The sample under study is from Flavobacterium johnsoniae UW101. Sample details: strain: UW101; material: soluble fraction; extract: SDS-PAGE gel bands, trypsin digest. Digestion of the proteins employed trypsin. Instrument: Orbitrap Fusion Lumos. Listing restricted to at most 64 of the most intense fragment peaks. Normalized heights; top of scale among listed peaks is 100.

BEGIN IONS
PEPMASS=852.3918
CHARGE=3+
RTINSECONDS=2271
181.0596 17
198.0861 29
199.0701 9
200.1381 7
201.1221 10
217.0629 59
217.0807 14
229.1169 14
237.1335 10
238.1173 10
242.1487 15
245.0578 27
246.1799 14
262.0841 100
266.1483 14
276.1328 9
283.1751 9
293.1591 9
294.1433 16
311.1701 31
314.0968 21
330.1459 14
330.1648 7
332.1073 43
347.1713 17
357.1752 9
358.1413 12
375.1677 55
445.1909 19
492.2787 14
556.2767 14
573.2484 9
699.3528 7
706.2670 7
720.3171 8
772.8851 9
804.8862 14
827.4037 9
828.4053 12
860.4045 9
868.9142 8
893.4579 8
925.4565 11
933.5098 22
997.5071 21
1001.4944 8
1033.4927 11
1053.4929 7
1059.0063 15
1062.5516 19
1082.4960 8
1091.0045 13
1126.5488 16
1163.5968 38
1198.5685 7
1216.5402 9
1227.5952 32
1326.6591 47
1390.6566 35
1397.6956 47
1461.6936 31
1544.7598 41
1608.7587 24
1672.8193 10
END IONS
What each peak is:
y2+	246.1799
y4+	556.2767
y6+	827.4037
y8+	997.5071
y9+	1126.5488
y10+	1227.5952
y11+	1390.6566
y12+	1461.6936
y13+	1608.7587
y13++	804.8862
y14++	868.9142
y15++	925.4565
y17++	1033.4927
y18++	1091.0045
b2+	262.0841
b3+	375.1677
b6+	706.2670
y4-CH4SO+	492.2787
y8-CH4SO+	933.5098
y9-CH4SO+	1062.5516
y10-CH4SO+	1163.5968
y11-CH4SO+	1326.6591
y12-CH4SO+	1397.6956
y13-CH4SO+	1544.7598
y13-CH4SO++	772.8851
y14-CH4SO+	1672.8193
y14-NH3++	860.4045
y15-CH4SO++	893.4579
y17-CH4SO++	1001.4944
y18-CH4SO++	1059.0063
y18-NH3++	1082.4960
b2-CH4SO+	198.0861
b2-NH3+	245.0578
b3-CH4SO+	311.1701
b3-NH3+	358.1413
a3+	347.1713
DT-H2O internal	199.0701
ID-CO internal	201.1221
DT internal	217.0807
ID internal	229.1169
LQ internal	242.1487
QF internal	276.1328
DTD-H2O internal	314.0968
IDT internal	330.1648
DTD internal	332.1073
DLQ internal	357.1752
IDTD internal	445.1909
Peptide: M[Oxidation]NIDTDLQFAYTEGIRDYM[Oxidation]VK, 99%
Molecular formula: C111H171N27O38S2; Monoisotopic mass: 2554.1720 Da; Intensity explained: 82%; Backbone bonds with an ion: 14 of 20; Protein's organism: Flavobacterium johnsoniae; Residues the ladder does not order: M1-N2, T5-D6, G14-I15, R16-D17, Y18-M19, V20-K21